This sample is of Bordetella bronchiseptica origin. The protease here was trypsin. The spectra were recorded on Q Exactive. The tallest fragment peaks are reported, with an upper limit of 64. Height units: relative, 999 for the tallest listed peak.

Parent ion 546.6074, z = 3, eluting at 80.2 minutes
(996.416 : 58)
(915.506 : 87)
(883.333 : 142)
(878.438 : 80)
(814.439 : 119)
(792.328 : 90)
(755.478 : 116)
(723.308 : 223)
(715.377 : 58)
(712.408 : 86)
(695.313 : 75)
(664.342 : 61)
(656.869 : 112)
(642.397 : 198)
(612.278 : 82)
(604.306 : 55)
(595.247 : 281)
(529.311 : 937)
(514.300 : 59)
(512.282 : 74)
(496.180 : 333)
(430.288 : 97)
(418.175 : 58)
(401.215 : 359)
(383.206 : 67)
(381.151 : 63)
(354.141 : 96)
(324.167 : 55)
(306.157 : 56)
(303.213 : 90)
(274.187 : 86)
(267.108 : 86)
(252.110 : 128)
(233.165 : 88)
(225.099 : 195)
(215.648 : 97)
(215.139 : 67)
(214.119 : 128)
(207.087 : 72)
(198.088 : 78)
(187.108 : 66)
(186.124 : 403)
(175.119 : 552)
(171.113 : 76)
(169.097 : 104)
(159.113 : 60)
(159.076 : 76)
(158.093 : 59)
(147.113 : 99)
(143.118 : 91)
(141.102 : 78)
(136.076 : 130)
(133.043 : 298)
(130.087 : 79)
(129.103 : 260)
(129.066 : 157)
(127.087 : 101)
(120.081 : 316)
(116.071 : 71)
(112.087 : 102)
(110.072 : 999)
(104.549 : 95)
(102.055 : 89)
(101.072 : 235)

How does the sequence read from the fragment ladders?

The precursor's neutral mass is 1636.800 Da, given m/z 546.6074 and charge 3+.

From a start of water plus a proton (19.018), the y ions read from the C-terminal end:
y1 147.113: +128.095 = K
y2 303.213: +156.100 = R
y4 529.311: +226.098 = perhaps E + P (order unknown)
y5 642.397: +113.086 = L/I
y6 755.478: +113.081 = L/I
y7 915.506: +160.028 = C(+57.02)
From the end of the y ladder to the whole peptide (MH+): 722.30 = an open gap

The b ions, taken from the N-terminus, build up from a proton (1.007):
b2 252.110: +251.103 = perhaps H + N (order unknown)
b3 381.151: +129.041 = E
b4 496.180: +115.029 = D
b5 595.247: +99.067 = V
b6 723.308: +128.061 = Q
b7 883.333: +160.025 = C(+57.02)
b8 996.416: +113.083 = L/I

Putting the steps together: [251.103 Da]EDVQC[+57.0215]LL[226.098 Da]RK. This is not a full sequence. L = Leu or Ile.

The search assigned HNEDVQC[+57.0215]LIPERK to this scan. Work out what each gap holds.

- HN: calculated 251.102, observed 251.103
- PE: calculated 226.095, observed 226.098
Calculated mass 1636.799 Da; observed 1636.800 Da.

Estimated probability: 0.99
Labelled peaks: 101.07 is immonium Q; 102.06 is immonium E; 110.07 is immonium H; 112.09 is immonium R-NH3; 129.10 is y(1)-H2O; 130.09 is y(1)-NH3; 133.04 is immonium C(cam); 147.11 is y(1); 252.11 is b(2); 303.21 is y(2); 381.15 is b(3); 383.21 is int PER; 496.18 is b(4); 512.28 is y(4)-NH3; 529.31 is y(4); 595.25 is b(5); 642.40 is y(5); 695.31 is a(6); 723.31 is b(6); 755.48 is y(6); 883.33 is b(7); 915.51 is y(7); 996.42 is b(8)